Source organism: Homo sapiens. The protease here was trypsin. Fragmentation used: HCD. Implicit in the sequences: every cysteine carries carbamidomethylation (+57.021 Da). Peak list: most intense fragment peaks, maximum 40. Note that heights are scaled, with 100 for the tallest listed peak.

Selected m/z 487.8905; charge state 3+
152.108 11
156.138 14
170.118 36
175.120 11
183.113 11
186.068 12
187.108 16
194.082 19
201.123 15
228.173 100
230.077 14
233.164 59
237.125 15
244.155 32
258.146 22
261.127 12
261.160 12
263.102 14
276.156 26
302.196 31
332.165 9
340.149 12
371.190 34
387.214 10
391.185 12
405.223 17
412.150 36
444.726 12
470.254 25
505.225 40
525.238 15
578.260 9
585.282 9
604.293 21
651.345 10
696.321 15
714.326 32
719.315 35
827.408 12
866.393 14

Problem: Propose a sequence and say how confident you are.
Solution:
1. TYM[+15.9949]LAFDVNDEK 0.99

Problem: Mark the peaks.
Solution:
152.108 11 n/a
156.138 14 n/a
170.118 36 n/a
175.120 11 n/a
183.113 11 n/a
186.068 12 n/a
187.108 16 n/a
194.082 19 n/a
201.123 15 n/a
228.173 100 n/a
230.077 14 n/a
233.164 59 n/a
237.125 15 a2
244.155 32 n/a
258.146 22 y2-H2O
261.127 12 n/a
261.160 12 n/a
263.102 14 n/a
276.156 26 y2
302.196 31 n/a
332.165 9 M[+15.9949]LA internal
340.149 12 n/a
371.190 34 n/a
387.214 10 n/a
391.185 12 y3
405.223 17 n/a
412.150 36 b3
444.726 12 n/a
470.254 25 n/a
505.225 40 y4
525.238 15 b4
578.260 9 b5-H2O
585.282 9 n/a
604.293 21 y5
651.345 10 n/a
696.321 15 n/a
714.326 32 n/a
719.315 35 y6
827.408 12 n/a
866.393 14 y7